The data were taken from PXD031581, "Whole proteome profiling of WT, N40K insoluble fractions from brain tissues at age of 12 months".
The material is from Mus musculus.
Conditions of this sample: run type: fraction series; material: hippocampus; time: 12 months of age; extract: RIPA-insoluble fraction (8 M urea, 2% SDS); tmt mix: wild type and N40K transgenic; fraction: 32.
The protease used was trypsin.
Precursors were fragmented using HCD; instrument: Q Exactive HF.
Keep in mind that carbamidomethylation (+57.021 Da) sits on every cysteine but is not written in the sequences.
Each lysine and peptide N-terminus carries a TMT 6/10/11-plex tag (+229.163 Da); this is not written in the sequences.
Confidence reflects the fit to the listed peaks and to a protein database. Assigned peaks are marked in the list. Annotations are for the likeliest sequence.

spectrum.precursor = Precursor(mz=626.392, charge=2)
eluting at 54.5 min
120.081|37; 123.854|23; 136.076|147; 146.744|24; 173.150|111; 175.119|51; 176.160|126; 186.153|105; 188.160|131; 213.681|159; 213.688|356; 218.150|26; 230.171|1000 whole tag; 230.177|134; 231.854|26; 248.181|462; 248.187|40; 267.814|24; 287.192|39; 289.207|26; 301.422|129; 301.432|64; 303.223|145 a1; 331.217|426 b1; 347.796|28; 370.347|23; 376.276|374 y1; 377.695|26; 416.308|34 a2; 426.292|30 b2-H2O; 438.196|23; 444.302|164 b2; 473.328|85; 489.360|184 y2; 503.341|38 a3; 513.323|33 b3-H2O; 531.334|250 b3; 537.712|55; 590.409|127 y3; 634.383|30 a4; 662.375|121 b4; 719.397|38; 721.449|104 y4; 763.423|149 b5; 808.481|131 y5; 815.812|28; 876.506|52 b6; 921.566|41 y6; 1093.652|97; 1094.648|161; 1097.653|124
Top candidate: TLSMTLK (confidence 0.99)
Explained intensity: 54%
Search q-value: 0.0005
From protein: Vacuolar protein sorting-associated protein 52 homolog (Vps52, Q8C754)
Location: 422-428
Organism: Mus musculus
Order taken from the database: none